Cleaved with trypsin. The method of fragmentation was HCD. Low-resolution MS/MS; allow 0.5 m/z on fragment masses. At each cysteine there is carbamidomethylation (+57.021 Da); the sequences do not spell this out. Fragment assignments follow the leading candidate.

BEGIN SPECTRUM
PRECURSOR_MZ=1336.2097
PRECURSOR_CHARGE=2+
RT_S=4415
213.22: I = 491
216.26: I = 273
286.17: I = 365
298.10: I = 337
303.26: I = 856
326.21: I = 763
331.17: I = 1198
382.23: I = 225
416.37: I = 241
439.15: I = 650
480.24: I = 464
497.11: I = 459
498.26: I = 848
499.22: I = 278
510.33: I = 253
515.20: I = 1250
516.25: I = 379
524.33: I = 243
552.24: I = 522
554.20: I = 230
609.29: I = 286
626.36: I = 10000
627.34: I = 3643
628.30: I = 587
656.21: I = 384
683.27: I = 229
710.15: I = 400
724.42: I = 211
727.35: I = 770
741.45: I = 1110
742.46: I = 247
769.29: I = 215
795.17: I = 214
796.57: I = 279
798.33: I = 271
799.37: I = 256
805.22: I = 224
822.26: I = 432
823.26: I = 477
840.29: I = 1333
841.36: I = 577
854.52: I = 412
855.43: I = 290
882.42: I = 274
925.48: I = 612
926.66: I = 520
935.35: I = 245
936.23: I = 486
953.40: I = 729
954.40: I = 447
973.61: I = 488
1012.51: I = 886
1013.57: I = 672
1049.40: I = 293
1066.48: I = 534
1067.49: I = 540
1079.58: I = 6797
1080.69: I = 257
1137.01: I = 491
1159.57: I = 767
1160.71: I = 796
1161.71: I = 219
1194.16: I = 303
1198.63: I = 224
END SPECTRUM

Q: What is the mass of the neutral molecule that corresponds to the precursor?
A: M = (m/z − 1.00728) × 2 = 2670.405 Da.

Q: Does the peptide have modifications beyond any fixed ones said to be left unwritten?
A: No.

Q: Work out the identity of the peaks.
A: {"303.26": "y(2) +RK", "626.36": "y(5) +PLI", "741.45": "y(6) +D", "854.52": "y(7) +L", "1012.51": "y(9) +SA", "1159.57": "y(10) +F", "1079.58": "y(19)^2+", "515.20": "b(5)", "727.35": "b(7) +PD", "840.29": "b(8) +I", "953.40": "b(9) +L", "1066.48": "b(10) +L", "609.29": "y(5)-17", "724.42": "y(6)-17", "382.23": "b(4)-18", "497.11": "b(5)-18", "498.26": "b(5)-17", "710.15": "b(7)-17", "822.26": "b(8)-18", "823.26": "b(8)-17", "935.35": "b(9)-18", "1049.40": "b(10)-17", "499.22": "b(5)-17 M+1", "516.25": "b(5) M+1", "627.34": "y(5) M+1", "742.46": "y(6) M+1", "841.36": "b(8) M+1", "855.43": "y(7) M+1", "954.40": "b(9) M+1", "1013.57": "y(9) M+1"}

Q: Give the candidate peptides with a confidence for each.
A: ALTNDPDILLMDEAFSALDPLIRK
Chance of being right: 99%

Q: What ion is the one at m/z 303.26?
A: At m/z 303.26: y(2), corresponding to the last 2 residues (RK), charge 1+.

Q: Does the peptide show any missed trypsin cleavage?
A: Uncut after R23; total 1.

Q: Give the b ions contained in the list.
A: b5, b7, b8, b9 and b10.